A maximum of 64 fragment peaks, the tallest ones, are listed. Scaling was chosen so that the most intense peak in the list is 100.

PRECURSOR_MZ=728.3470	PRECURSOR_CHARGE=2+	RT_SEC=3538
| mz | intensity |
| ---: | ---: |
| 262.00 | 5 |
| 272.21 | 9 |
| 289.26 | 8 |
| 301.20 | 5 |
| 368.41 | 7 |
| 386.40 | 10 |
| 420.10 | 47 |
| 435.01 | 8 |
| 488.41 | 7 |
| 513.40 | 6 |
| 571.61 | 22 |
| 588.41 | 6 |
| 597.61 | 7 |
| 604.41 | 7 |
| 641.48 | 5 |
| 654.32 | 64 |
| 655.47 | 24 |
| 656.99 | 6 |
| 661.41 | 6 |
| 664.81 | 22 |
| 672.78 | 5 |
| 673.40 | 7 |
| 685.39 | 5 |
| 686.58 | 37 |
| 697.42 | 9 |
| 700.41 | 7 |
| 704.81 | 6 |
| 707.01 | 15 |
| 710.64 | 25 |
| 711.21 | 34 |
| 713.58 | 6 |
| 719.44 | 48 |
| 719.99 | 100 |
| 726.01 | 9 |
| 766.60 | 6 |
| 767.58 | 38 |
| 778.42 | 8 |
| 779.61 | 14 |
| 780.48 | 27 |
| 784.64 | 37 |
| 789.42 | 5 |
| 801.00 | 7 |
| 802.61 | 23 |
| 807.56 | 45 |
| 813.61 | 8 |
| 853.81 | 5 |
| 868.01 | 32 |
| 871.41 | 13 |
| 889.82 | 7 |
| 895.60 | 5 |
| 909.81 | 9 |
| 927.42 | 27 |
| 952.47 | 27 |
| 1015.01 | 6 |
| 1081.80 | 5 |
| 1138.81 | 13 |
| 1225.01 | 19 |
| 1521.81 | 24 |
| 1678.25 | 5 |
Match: SGSSGQGQISFMNR (confident)
PTMs: none
Chemical formula: C58H94N20O22S
Theoretical neutral mass: 1454.6572 Da
Precursor mass error: +15.3 ppm
Explained intensity: 31%
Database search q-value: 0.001
From protein: TerD domain-containing protein (dnl_28450, A0A975B8H6)
Measured neutral mass: 1454.679 Da
Explained peaks: 654.32 (y5) | 719.44 (p-H2O++) | 420.10 (y3) | 767.58 (y6) | 952.47 (y8) | 655.47 (y5 isotope) | 802.61 (b9) | 871.41 (b10-H2O) | 272.21 (y2-NH3) | 289.26 (y2) | 661.41 (a8) | 895.60 (y7) | 301.20 (b4-H2O)

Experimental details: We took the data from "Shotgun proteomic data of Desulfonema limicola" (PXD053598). Species of origin: Desulfonema limicola str. Jadebusen. Peptides were generated by digestion with trypsin. Acquisition instrument: Bruker Daltonics amaZon series. Expect fragment mass errors of up to 0.5 m/z.